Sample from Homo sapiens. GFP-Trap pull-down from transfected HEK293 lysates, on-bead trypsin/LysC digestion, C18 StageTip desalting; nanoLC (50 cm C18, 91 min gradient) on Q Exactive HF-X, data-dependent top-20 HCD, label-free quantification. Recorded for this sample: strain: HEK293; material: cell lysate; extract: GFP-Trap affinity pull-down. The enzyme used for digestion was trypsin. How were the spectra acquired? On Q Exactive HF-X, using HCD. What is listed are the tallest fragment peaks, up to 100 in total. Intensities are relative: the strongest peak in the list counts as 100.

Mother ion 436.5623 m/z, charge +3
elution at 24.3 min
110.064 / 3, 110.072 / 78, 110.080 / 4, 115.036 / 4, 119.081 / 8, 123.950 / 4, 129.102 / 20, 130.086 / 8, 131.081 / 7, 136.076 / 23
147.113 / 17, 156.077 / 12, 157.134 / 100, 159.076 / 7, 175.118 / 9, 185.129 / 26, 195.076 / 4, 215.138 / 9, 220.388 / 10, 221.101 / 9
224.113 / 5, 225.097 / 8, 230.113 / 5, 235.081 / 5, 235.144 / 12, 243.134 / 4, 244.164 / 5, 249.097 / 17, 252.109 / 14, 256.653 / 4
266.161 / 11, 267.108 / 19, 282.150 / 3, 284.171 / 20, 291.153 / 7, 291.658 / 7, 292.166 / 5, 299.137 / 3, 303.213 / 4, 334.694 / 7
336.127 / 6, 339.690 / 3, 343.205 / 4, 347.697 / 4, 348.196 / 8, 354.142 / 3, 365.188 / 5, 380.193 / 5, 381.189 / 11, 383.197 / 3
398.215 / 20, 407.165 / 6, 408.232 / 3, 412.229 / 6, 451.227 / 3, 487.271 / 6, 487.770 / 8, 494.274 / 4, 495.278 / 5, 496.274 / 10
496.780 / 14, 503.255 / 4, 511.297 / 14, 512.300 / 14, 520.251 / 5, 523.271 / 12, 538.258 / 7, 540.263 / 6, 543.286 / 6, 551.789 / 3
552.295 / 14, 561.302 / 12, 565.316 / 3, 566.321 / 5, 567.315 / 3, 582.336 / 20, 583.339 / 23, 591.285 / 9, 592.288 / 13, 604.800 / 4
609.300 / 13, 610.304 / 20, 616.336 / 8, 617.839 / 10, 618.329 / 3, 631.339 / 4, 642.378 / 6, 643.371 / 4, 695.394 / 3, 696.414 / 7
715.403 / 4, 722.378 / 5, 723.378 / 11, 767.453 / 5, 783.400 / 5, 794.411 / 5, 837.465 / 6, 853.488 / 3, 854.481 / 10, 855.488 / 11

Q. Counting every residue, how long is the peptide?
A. A total of 10 residues.

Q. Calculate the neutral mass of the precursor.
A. It is 1306.665 Da, since (m/z − 1.00728) × 3 gives that value.

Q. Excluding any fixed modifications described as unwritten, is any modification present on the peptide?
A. Negative.

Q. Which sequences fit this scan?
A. VYYVDHVEKR
How sure: almost certain, 99%

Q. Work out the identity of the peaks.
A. 110.072 (imm H) | 136.076 (imm Y) | 175.118 (y1) | 235.144 (a2) | 266.161 (y4++) | 303.213 (y2) | 334.694 (y5++) | 383.197 (y6-H2O++) | 523.271 (y8++) | 604.800 (y9++) | 783.400 (y6)
Probable second peptide in the scan: ALEHSALAINHK (3+), giving 147.113 (y1) | 185.129 (b2) | 284.171 (y2) | 398.215 (y3) | 451.227 (b4) | 511.297 (y4) | 538.258 (b5) | 582.336 (y5) | 722.378 (b7) | 853.488 (y8)